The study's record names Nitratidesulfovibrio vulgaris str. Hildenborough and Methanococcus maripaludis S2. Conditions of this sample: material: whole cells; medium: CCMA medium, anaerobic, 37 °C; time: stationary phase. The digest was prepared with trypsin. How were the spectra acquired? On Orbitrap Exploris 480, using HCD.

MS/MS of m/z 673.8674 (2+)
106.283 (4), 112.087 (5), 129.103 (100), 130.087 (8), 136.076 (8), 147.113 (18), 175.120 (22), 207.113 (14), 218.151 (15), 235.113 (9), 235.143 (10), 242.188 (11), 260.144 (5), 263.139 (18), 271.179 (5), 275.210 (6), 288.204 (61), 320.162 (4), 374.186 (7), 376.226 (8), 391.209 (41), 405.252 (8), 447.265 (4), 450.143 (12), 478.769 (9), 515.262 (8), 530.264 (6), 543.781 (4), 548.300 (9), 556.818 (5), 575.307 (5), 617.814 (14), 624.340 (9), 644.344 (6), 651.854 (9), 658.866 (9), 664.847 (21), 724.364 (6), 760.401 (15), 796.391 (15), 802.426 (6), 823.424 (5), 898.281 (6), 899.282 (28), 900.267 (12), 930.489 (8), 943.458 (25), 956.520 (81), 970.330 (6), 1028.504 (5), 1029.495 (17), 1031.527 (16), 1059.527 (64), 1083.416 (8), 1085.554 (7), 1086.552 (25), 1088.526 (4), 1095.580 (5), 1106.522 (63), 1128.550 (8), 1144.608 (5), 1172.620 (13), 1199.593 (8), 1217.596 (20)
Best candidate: SFRPVGGTQEIR
Estimated confidence: high
Formula: C58H95N19O18; Mass error: +7.4 ppm; Backbone bonds with an ion: 8 of 11; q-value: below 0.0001; Protein: Sigma-54 dependent DNA-binding response regulator (DVU_3023, Q726T3); Location: 261-272; Residues whose order the peaks leave open: S1-F2, P4-V5, G7-T8
What each peak is: y1 = 175.120; y2 = 288.204; y7 = 760.401; y9 = 956.520; y9 2+ = 478.769; y10 2+ = 556.818; b2 = 235.113; b3 = 391.209; b6 = 644.344; b8 = 802.426; b9 = 930.489; b10 = 1059.527; b10 2+ = 530.264; b11 = 1172.620; y2-NH3 = 271.179; y10-NH3 = 1095.580; y10-NH3 2+ = 548.300; b3-NH3 = 374.186; a2 = 207.113; a10 = 1031.527; p-H2O 2+ = 664.847; imm R-NH3 = 112.087